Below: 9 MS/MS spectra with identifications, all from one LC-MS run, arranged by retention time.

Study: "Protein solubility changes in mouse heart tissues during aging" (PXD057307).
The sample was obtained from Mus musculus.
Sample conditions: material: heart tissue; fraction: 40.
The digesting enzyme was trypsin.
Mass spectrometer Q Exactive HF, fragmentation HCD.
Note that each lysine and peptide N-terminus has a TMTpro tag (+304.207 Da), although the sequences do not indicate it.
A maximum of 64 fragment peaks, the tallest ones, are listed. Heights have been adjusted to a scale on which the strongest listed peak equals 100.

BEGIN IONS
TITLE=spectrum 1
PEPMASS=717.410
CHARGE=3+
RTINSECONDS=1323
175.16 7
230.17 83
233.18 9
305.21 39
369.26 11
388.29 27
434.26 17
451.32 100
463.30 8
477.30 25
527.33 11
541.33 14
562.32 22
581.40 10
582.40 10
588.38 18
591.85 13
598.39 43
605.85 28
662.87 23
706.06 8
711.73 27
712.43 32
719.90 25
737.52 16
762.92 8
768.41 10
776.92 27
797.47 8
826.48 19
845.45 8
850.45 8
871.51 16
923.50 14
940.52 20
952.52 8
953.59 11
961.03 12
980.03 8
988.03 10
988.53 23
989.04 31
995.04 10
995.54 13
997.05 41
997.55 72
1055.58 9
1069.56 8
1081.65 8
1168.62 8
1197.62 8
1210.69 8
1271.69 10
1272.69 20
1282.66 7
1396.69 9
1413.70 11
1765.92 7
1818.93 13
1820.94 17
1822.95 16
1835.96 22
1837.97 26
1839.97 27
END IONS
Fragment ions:
mz,ion
451.32,y1 +K
598.39,y2 +F
712.43,y3 +N
826.48,y4 +N
940.52,y5 +N
1069.56,y6 +E
1197.62,y7 +Q
1413.70,y9 +SE
737.52,b1 +K
369.26,b1^2
953.59,b3 +SE
477.30,b3^2
1081.65,b4 +Q
541.33,b4^2
1210.69,b5 +E
605.85,b5^2
662.87,b6^2 +N
719.90,b7^2 +N
776.92,b8^2 +N
850.45,b9^2 +F
923.50,y5-NH3
768.41,b8-NH3^2
711.73,precursor-NH3^3
305.21,tag ion
Leading candidate: KSEQENNNFK
Confidence: 99%
Close rivals: n/a

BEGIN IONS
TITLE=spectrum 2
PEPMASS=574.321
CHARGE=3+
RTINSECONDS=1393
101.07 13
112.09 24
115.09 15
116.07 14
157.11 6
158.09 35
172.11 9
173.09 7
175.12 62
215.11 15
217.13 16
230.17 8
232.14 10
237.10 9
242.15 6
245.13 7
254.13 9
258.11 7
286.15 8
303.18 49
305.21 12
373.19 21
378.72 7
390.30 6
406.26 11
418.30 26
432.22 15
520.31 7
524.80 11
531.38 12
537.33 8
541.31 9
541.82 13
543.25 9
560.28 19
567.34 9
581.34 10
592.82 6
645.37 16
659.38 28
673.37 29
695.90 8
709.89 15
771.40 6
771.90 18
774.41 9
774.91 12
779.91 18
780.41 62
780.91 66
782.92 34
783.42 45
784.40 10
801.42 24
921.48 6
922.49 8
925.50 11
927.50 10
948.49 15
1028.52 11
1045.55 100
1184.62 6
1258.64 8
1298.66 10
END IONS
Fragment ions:
mz,ion
175.12,y1 +R
232.14,y2 +G
303.18,y3 +A
432.22,y4 +E
560.28,y5 +Q
673.37,y6 +L
801.42,y7 +Q
948.49,y8 +F
1045.55,y9 +P
406.26,b1 +T
520.31,b2 +N
524.80,b6^2
581.34,b7^2 +L
645.37,b8^2 +Q
709.89,b9^2 +E
157.11,y1-H2O
158.09,y1-NH3
215.11,y2-NH3
286.15,y3-NH3
543.25,y5-NH3
783.42,y7-H2O
784.40,y7-NH3
1028.52,y9-NH3
1184.62,y10-NH3
592.82,y10-NH3^2
1298.66,y11-NH3
659.38,b3-NH3
378.72,b4-NH3^2
217.13,int(PF-CO)
242.15,int(QL)
245.13,int(PF)
258.11,int(QE)
373.19,int(PFQ)
101.07,imm Q
112.09,imm R-NH3
305.21,tag ion
Leading candidate: TNRPFQLQEAGR
Confidence: 99%
Close rivals: n/a

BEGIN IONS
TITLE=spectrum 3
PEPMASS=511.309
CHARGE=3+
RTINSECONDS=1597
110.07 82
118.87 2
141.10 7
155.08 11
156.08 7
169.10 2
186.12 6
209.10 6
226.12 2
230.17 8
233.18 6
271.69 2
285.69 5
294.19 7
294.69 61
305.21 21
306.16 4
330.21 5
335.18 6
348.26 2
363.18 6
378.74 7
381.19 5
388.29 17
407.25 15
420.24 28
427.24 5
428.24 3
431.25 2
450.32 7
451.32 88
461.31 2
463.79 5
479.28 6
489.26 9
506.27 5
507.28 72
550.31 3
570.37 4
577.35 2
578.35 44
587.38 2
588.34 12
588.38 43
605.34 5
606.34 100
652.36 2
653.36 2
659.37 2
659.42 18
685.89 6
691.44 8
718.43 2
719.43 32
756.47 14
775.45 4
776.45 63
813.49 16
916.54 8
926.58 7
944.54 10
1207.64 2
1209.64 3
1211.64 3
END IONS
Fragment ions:
mz,ion
451.32,y1 +K
588.38,y2 +H
294.69,y2^2
659.42,y3 +A
330.21,y3^2
756.47,y4 +P
378.74,y4^2
813.49,y5 +G
407.25,y5^2
926.58,y6 +L
463.79,y6^2
420.24,b1 +D
507.28,b2 +S
606.34,b3 +V
719.43,b4 +L
776.45,b5 +G
944.54,b7 +PA
570.37,y2-H2O
489.26,b2-H2O
588.34,b3-H2O
479.28,a2
578.35,a3
691.44,a4
916.54,a7
141.10,int(PA-CO)
155.08,int(GP)
169.10,int(PA)
209.10,int(AH)
226.12,int(GPA)
306.16,int(PAH)
363.18,int(GPAH)
110.07,imm H
305.21,tag ion
Leading candidate: DSVLGPAHK
Confidence: 99%
Close rivals: n/a

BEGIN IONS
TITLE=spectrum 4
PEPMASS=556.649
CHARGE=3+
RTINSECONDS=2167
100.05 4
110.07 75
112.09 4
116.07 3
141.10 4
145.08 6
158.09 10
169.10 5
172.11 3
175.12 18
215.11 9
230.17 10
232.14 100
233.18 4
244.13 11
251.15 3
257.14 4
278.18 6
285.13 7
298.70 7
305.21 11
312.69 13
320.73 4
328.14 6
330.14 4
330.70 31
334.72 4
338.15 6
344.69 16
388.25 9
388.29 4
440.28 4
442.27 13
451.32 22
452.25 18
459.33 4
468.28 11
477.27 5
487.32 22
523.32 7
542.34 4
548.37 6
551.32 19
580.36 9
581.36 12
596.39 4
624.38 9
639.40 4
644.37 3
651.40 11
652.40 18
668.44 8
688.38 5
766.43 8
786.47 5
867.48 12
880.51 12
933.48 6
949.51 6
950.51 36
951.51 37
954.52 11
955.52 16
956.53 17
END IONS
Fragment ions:
mz,ion
451.32,y1 +K
580.36,y2 +E
651.40,y3 +A
766.43,y4 +D
867.48,y5 +T
452.25,b1 +M[Oxidation]
551.32,b2 +V
688.38,b3 +H
344.69,b3^2
487.32,b2-CH4SO
624.38,b3-CH4SO
523.32,a2
110.07,imm H
305.21,tag ion
Leading candidate: M[Oxidation]VHLTDAEK
Confidence: 99%
Close rivals: n/a

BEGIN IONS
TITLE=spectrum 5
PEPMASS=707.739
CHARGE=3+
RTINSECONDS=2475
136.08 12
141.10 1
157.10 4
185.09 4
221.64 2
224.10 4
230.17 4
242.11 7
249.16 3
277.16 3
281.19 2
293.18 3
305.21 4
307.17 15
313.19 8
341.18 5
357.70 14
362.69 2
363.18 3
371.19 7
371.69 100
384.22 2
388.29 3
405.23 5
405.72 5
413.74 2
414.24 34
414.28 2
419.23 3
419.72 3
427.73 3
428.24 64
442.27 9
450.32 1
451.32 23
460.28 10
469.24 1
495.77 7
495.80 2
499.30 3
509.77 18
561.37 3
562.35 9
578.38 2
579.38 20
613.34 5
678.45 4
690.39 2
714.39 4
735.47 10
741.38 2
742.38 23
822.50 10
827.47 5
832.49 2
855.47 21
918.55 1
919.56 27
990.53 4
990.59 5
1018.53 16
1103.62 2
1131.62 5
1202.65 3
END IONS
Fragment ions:
mz,ion
451.32,y1 +K
579.38,y2 +Q
678.45,y3 +V
735.47,y4 +G
822.50,y5 +S
919.56,y6 +P
460.28,y6^2
990.59,y7 +A
495.80,y7^2
442.27,b1 +H
221.64,b1^2
499.30,b2 +G
613.34,b3 +N
307.17,b3^2
742.38,b4 +E
371.69,b4^2
855.47,b5 +I
428.24,b5^2
1018.53,b6 +Y
509.77,b6^2
1131.62,b7 +I
1202.65,b8 +A
561.37,y2-H2O
562.35,y2-NH3
362.69,b4-H2O^2
363.18,b4-NH3^2
419.23,b5-H2O^2
419.72,b5-NH3^2
414.28,a1
714.39,a4
827.47,a5
990.53,a6
1103.62,a7
157.10,int(GV)
185.09,int(PS)
224.10,int(PSG-H2O)
242.11,int(PSG)
249.16,int(IY-CO)
277.16,int(IY)
341.18,int(PSGV)
469.24,int(PSGVQ)
136.08,imm Y
305.21,tag ion
Leading candidate: HGNEIYIAPSGVQK
Confidence: 99%
Close rivals: n/a

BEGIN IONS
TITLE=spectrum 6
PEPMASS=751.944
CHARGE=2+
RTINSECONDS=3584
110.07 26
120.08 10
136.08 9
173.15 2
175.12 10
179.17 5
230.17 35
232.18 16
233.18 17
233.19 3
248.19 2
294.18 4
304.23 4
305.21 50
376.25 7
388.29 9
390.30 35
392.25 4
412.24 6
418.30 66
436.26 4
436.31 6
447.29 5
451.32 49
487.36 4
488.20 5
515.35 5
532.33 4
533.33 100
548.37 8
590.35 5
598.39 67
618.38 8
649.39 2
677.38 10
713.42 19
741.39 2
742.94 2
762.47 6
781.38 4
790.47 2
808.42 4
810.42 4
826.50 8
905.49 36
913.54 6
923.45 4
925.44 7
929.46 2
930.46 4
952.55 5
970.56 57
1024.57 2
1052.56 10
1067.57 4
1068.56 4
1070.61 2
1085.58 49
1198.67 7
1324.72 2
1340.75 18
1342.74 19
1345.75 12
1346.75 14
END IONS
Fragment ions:
mz,ion
451.32,y1 +K
598.39,y2 +F
713.42,y3 +D
826.50,y4 +L
913.54,y5 +S
970.56,y6 +G
1085.58,y7 +D
418.30,b1 +I
533.33,b2 +D
590.35,b3 +G
677.38,b4 +S
790.47,b5 +L
905.49,b6 +D
1052.56,b7 +F
952.55,y6-H2O
1067.57,y7-H2O
1068.56,y7-NH3
390.30,a1
649.39,a4
762.47,a5
1024.57,a7
742.94,precursor-H2O^2
120.08,imm F
305.21,tag ion
Leading candidate: IDGSLDFK
Confidence: 99%
Close rivals: n/a

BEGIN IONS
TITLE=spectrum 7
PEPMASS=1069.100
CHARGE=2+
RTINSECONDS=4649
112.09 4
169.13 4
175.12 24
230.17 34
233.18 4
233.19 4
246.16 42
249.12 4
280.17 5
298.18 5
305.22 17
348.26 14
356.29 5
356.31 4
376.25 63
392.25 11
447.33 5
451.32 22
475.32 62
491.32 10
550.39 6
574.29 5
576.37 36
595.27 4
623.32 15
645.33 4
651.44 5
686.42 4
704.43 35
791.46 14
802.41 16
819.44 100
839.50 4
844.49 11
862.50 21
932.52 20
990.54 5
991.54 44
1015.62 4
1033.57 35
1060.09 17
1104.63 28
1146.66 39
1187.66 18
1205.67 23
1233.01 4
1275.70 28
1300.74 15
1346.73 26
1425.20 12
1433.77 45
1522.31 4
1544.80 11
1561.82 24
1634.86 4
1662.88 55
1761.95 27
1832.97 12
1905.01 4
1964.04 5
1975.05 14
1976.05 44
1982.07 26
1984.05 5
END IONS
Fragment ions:
mz,ion
175.12,y1 +R
246.16,y2 +A
623.32,y5 +TFE
819.44,y7 +PV
932.52,y8 +I
1033.57,y9 +T
1146.66,y10 +I
1275.70,y11 +E
1346.73,y12 +A
1433.77,y13 +S
1561.82,y14 +Q
1662.88,y15 +T
1761.95,y16 +V
376.25,b1 +A
475.32,b2 +V
576.37,b3 +T
704.43,b4 +Q
791.46,b5 +S
862.50,b6 +A
991.54,b7 +E
1104.63,b8 +I
1205.67,b9 +T
802.41,y7-NH3
1544.80,y14-NH3
686.42,b4-H2O
844.49,b6-H2O
1187.66,b9-H2O
1300.74,b10-H2O
348.26,a1
447.33,a2
1060.09,precursor-H2O^2
249.12,int(TF)
280.17,int(PVT-H2O)
298.18,int(PVT)
574.29,int(PVTFE)
645.33,int(PVTFEA)
112.09,imm R-NH3
305.22,tag ion
Leading candidate: AVTQSAEITIPVTFEAR
Confidence: 99%
Close rivals: n/a

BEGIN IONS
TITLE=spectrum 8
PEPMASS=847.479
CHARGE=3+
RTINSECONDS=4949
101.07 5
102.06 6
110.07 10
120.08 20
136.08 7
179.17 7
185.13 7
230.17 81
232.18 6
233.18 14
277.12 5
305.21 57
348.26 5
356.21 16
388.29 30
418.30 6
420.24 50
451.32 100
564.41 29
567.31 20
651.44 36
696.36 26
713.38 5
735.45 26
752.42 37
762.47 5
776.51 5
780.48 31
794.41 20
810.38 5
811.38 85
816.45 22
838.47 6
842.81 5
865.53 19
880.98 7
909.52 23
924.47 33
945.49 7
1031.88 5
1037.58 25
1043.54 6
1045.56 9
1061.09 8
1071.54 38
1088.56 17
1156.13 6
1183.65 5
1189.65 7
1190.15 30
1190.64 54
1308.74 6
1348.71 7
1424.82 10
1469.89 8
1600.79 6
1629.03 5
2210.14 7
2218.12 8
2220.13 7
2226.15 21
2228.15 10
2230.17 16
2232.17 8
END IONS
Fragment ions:
mz,ion
451.32,y1 +K
564.41,y2 +L
651.44,y3 +S
780.48,y4 +E
909.52,y5 +E
1037.58,y6 +Q
1469.89,y7 +K
735.45,y7^2
865.53,y9^2 +LF
1061.09,y12^2 +FED
420.24,b1 +D
567.31,b2 +F
696.36,b3 +E
811.38,b4 +D
924.47,b5 +L
1071.54,b6 +F
752.42,b7^2 +K
816.45,b8^2 +Q
880.98,b9^2 +E
945.49,b10^2 +E
1045.56,b12^2 +SL
762.47,y4-H2O
1043.54,a6
277.12,int(FE)
101.07,imm Q
102.06,imm E
120.08,imm F
305.21,tag ion
Leading candidate: DFEDLFKQEESLK
Confidence: 99%
Close rivals: n/a

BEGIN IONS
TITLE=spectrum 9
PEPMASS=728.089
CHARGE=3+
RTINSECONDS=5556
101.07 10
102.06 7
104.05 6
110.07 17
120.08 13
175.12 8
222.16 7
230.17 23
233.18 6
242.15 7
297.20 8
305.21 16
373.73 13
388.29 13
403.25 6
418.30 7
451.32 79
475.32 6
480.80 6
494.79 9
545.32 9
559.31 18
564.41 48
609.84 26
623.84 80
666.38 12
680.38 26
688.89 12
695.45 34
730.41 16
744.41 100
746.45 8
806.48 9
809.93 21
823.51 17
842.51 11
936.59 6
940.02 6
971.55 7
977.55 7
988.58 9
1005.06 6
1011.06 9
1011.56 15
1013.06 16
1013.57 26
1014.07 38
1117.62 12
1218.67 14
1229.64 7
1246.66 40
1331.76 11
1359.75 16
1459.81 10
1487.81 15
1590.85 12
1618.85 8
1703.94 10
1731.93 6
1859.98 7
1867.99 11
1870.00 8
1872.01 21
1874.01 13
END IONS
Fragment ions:
mz,ion
451.32,y1 +K
564.41,y2 +L
695.45,y3 +M
823.51,y4 +Q
936.59,y5 +I
475.32,b2 +GL
746.45,b4 +RD
373.73,b4^2
988.58,b6 +LE
494.79,b6^2
1117.62,b7 +E
559.31,b7^2
1246.66,b8 +E
623.84,b8^2
1359.75,b9 +I
680.38,b9^2
1487.81,b10 +Q
744.41,b10^2
1618.85,b11 +M
809.93,b11^2
1731.93,b12 +L
806.48,y4-NH3
842.51,b5-NH3
971.55,b6-NH3
1229.64,b8-NH3
1218.67,a8
1331.76,a9
1459.81,a10
1590.85,a11
1703.94,a12
242.15,int(IQ)
101.07,imm Q
102.06,imm E
104.05,imm M
305.21,tag ion
Leading candidate: GLRDLEEEIQMLK
Confidence: 99%
Close rivals: n/a